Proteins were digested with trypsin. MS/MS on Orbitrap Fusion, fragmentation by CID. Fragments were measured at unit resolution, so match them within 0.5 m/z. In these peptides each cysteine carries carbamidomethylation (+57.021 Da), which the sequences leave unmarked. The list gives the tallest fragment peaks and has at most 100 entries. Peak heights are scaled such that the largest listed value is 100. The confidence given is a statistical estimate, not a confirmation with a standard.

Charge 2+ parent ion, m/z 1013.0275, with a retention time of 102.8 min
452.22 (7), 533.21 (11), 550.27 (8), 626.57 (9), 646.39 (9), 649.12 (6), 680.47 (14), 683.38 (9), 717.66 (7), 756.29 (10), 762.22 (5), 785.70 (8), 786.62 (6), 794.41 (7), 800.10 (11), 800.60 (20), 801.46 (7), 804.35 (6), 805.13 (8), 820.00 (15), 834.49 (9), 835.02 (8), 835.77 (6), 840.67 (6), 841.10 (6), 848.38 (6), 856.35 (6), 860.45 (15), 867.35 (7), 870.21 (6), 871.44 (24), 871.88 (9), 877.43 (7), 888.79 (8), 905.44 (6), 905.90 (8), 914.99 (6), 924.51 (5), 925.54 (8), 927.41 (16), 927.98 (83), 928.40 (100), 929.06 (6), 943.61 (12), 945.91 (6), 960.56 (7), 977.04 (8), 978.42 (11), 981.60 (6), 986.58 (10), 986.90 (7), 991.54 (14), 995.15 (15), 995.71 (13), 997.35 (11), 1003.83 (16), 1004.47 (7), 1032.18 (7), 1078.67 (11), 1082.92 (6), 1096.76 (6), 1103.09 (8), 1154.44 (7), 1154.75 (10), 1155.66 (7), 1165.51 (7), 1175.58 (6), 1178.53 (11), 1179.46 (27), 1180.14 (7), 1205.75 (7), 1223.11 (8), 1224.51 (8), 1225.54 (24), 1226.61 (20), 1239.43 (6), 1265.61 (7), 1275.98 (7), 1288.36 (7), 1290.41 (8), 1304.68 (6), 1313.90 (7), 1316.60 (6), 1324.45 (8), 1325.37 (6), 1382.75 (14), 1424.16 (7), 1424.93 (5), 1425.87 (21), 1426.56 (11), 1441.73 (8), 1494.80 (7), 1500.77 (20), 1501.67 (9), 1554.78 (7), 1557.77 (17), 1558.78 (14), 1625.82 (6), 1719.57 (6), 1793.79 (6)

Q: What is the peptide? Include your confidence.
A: AVPSLGPSCWVAPTASVIGR
Estimated probability: 0.99

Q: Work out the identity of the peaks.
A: y8 800.60, y8 isotope 801.46, y9 871.44, y18++ 928.40, prec-H2O++ 1003.83, b11 1154.44, b12 1225.54, b12 isotope 1226.61, b13-H2O 1304.68, y12 1316.60, b15 1494.80, y14 1500.77, y14 isotope 1501.67, y15 1557.77, y15 isotope 1558.78, b18 1793.79

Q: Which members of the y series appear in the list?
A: y8, y9, y12, y14, y15 and y18.

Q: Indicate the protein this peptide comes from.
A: Carbonic anhydrase (AB1Y20_000995, A0AB34K6G2), residues 8 to 27.

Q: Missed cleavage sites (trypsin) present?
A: None present.

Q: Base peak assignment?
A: m/z 928.40 = y18++; the last 18 residues (PSLGPSCWVAPTASVIGR), charge 2+.